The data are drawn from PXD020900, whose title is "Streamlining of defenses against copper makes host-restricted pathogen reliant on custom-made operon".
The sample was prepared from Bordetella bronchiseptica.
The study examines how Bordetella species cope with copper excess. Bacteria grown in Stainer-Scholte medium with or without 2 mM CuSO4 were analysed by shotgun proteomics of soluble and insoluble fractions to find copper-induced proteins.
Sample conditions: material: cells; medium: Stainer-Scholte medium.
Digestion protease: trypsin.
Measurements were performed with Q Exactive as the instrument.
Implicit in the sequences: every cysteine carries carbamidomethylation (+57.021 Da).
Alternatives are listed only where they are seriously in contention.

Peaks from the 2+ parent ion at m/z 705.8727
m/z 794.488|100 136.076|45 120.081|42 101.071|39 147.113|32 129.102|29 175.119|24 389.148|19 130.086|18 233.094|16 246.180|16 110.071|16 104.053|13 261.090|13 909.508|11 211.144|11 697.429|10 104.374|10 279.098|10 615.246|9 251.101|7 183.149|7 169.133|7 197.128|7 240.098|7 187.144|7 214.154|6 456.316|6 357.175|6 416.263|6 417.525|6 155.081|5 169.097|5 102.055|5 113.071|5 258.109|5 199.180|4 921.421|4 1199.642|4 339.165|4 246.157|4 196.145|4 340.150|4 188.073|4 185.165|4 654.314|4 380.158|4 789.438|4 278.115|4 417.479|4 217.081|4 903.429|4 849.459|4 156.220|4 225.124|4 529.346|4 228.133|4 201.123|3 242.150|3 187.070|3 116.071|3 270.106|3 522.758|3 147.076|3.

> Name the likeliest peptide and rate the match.
MEQIDPPALAVAR
Posterior probability: 99%

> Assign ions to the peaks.
| m/z | ion |
|---|---|
| 175.119 | y1 |
| 246.157 | y2 |
| 416.263 | y4 |
| 529.346 | y5 |
| 697.429 | y7 |
| 794.488 | y8 |
| 909.508 | y9 |
| 261.090 | b2 |
| 389.148 | b3 |
| 233.094 | a2 |
| 242.150 | AVA internal |
| 357.175 | QID internal |
| 101.071 | Q immonium |
| 102.055 | E immonium |
| 104.053 | M immonium |

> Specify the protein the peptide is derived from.
Aminopeptidase N (pepN, A0ABR4REB6), residues 657 to 669.

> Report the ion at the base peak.
That's y8 at m/z 794.488, in other words the last 8 residues (PPALAVAR), charge 1+.